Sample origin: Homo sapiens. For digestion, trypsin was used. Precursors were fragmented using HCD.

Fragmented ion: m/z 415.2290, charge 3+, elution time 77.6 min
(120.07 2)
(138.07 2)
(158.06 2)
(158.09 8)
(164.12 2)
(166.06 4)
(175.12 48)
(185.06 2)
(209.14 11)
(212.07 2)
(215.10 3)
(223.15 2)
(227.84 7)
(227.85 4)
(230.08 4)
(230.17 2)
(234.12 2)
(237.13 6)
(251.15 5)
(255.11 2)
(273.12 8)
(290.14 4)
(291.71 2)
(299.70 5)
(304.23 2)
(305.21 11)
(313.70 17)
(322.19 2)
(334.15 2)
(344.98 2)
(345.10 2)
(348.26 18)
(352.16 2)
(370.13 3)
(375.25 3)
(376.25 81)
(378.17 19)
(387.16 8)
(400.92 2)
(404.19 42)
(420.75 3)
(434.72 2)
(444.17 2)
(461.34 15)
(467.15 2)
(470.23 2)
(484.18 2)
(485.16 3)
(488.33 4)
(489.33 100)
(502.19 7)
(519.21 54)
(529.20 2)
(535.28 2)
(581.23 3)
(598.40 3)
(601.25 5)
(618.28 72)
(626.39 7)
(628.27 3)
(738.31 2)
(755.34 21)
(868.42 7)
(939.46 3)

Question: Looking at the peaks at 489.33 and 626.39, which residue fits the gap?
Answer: Here the gap is 137.06, a match for histidine (H) with its residue mass of 137.06.

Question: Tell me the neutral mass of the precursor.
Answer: 1242.665 Da. Working: subtract the proton mass 1.00728 from the m/z, then multiply by 3.

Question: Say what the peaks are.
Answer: b2 = 489.33 | b1 = 376.25 | y5 = 618.28 | y4 = 519.21 | y1 = 175.12 | y3 = 404.19 | y6 = 755.34 | y6^2 = 378.17 | a1 = 348.26 | b3^2 = 313.70 | a2 = 461.34 | int HV-28 = 209.14 | whole tag = 305.21 | y3-17 = 387.16 | y1-17 = 158.09 | y2-17 = 273.12 | y4-17 = 502.19 | y7 = 868.42 | b3 = 626.39 | int HV = 237.13 | int LH = 251.15 | y5-17 = 601.25 | int N[+0.9840]N = 230.08 | y2 = 290.14 | b5^2 = 420.75 | a3 = 598.40 | int VN[+0.9840] = 215.10 | y7^2 = 434.72 | int LH-28 = 223.15 | y6-17 = 738.31 | int N[+0.9840]ND = 345.10 | int HVN[+0.9840] = 352.16 | int VN[+0.9840]ND = 444.17 | b7^2 = 535.28

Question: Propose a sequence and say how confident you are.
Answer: [+304.2071]-ALHVN[+0.9840]NDR [0.99]

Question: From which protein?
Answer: Pre-mRNA-processing-splicing factor 8 (PRPF8, Q6P2Q9), residues 1942 to 1949.